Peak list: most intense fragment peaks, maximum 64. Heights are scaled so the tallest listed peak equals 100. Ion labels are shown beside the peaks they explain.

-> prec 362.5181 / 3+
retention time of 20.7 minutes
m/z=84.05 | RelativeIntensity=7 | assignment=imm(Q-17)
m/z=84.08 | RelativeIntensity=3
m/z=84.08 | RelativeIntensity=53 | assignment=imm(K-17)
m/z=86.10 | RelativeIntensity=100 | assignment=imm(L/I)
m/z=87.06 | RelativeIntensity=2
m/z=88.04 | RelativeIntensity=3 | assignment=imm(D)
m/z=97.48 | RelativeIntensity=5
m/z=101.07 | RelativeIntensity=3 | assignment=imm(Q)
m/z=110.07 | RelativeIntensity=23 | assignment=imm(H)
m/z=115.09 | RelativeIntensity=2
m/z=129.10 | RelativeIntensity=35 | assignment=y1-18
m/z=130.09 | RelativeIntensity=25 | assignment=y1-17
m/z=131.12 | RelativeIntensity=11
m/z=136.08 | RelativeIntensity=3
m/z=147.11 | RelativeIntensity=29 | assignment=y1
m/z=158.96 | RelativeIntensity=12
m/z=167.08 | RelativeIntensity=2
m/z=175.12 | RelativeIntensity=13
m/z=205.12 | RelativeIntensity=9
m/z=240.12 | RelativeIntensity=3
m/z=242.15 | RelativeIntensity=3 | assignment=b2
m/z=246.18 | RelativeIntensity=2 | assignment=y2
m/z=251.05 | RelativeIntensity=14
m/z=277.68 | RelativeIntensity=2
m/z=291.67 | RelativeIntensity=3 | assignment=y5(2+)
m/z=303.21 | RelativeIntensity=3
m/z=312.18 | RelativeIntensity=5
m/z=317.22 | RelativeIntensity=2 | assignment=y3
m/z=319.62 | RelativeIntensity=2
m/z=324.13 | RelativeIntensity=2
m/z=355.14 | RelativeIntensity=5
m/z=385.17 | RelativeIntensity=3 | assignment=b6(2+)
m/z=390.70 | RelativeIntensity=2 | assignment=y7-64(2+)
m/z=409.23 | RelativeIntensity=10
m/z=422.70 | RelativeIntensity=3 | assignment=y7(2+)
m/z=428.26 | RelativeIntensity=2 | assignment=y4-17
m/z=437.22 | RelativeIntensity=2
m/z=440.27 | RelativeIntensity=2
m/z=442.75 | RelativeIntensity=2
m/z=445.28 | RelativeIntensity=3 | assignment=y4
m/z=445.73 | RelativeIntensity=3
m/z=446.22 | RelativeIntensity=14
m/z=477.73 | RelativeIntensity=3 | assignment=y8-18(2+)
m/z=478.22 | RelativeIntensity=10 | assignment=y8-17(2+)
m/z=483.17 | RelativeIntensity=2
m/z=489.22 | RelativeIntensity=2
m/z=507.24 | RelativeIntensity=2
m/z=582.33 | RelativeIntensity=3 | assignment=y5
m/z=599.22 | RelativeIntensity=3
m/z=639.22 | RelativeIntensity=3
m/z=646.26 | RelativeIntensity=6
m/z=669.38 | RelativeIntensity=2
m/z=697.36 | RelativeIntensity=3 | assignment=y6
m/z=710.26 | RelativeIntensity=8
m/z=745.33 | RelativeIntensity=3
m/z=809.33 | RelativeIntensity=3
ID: LQM[+15.9949]DHQAVK
Conf.: 0.99
Competing matches: nothing close
Molecular formula: C45H76N14O15S
Mass error: -1.0 ppm
Matched intensity: 66%
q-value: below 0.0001
Protein match: 5'-3' exoribonuclease 1 (XRN1, P22147)
Protein positions: 972-980
Species: Saccharomyces cerevisiae
Stretches of unproven order: L1-Q2

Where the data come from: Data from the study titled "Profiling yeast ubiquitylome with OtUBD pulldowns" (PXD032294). The biological source of the sample is Saccharomyces cerevisiae. Experimental condition: material: whole cell lysate, affinity pulldown eluate; medium: YPD; time: mid-exponential phase. Protein cleavage by trypsin. Which instrument? Q Exactive.